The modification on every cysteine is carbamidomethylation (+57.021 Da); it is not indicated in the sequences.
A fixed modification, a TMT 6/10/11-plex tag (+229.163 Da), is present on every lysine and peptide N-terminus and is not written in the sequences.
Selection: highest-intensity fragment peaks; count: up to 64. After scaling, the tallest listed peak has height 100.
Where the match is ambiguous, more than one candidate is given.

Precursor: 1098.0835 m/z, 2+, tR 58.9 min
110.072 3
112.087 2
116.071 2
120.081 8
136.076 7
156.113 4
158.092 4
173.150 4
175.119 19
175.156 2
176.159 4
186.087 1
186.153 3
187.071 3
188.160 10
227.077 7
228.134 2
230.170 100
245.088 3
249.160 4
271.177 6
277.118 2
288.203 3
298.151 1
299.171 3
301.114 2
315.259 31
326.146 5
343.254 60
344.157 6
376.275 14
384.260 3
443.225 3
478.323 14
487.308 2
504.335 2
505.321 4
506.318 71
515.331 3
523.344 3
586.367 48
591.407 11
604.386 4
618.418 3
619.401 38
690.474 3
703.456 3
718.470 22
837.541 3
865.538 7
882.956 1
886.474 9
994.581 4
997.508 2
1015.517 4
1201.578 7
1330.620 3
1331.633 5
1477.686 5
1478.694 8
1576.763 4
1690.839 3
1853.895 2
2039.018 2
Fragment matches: 175.119 [y1] | 288.203 [y2] | 515.331 [y5] | 586.367 [y6] | 886.474 [y9] | 1015.517 [y10] | 1201.578 [y12] | 1330.620 [y13] | 1477.686 [y14] | 1576.763 [y15] | 343.254 [b1] | 506.318 [b2] | 619.401 [b3] | 718.470 [b4] | 865.538 [b5] | 994.581 [b6] | 158.092 [y1-NH3] | 271.177 [y2-NH3] | 384.260 [y3-NH3] | 997.508 [y10-H2O] | 315.259 [a1] | 478.323 [a2] | 591.407 [a3] | 690.474 [a4] | 837.541 [a5] | 186.087 [internal GQ] | 187.071 [internal EG] | 228.134 [internal GGL] | 277.118 [internal FE] | 299.171 [internal AGGL] | 301.114 [internal GQD] | 112.087 [immonium R-NH3] | 120.081 [immonium F] | 136.076 [immonium Y] | 230.170 [cleaved tag] | 1478.694 [y14 13C]
Candidate: LYIVFEGEEGQDAGGLLR
Conf.: 99%
Not ruled out: n/a
Modifications: only the fixed ones; Precursor mass error: +2.3 ppm; Intensity explained: 83%; Bonds covered: 12 of 17; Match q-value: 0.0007; Taxon: Mus musculus; Observed mass: 2194.152 Da; Stretches of unproven order: G7-E8, G10-D12, G14-L16

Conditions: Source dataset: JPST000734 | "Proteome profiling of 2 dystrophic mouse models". Derived from Mus musculus. Experimental condition: strain: C57BL/6 background; material: tibialis anterior muscle; health: mixed: healthy and Duchenne muscular dystrophy models; time: 16 weeks of age; multiplexed genotypes: wild type, mdx, mdx52 (3 mice each); fraction: IEF fraction 17. Protease used: trypsin. Instrument = Q Exactive; fragmentation = HCD.